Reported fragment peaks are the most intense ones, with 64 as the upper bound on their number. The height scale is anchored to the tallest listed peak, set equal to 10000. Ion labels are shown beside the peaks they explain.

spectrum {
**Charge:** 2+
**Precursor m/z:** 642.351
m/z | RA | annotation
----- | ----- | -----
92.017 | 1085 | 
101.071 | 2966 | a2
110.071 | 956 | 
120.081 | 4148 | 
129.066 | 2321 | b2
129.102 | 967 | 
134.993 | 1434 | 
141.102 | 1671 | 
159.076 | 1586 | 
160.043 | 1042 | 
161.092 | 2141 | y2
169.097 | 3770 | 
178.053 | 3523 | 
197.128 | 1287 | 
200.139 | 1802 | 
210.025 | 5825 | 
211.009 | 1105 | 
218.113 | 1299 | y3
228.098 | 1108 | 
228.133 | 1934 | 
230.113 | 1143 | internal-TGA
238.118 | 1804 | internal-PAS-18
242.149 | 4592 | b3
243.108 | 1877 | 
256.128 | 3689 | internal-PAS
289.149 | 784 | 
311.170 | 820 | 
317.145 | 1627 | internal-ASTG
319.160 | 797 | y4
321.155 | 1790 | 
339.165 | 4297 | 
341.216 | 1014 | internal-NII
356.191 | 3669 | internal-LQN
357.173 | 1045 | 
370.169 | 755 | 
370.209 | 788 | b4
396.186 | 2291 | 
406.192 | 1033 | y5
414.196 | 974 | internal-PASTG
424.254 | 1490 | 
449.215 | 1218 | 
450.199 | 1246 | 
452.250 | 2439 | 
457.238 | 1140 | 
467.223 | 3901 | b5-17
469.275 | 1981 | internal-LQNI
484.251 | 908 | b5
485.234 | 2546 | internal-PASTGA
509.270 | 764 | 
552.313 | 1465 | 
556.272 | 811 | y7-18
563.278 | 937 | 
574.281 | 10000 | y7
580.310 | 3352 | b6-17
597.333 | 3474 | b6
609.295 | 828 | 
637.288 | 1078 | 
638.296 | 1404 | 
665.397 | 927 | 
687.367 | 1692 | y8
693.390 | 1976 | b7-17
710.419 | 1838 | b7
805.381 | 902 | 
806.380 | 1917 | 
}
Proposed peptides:
1) GALQNIIPASTGAA (99%)
Modifications: none
Elemental formula: C55H94N16O19
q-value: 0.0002
Precursor neutral mass: 1282.687 Da
Order not fixed by the main ion series: G1-A2, P8-A9

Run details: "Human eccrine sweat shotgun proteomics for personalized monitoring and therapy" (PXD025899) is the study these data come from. The sample under study is from Homo sapiens. Conditions of this sample: material: eccrine sweat; clinical group: healthy. The protease here was trypsin. The instrument in this experiment was Q Exactive Plus. Peaks come from MaxQuant's processed lists, in which most multiply charged fragments are given as 1+.